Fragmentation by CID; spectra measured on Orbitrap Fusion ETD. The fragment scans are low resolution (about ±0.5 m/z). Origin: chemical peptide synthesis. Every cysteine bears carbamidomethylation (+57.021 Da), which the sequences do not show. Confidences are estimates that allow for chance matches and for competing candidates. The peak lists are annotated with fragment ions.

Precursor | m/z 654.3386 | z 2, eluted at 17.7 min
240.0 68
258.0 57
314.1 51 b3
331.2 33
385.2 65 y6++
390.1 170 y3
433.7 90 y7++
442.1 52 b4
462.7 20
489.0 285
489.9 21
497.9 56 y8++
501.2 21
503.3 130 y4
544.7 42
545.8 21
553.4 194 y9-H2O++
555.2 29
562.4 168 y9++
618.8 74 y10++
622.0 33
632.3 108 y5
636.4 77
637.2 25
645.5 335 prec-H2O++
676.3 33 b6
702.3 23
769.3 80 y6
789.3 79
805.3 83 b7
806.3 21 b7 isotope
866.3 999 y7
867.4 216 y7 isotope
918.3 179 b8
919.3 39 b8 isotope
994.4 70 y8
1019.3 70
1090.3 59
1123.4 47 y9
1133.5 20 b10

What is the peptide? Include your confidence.
ALEQPHEISQR - very high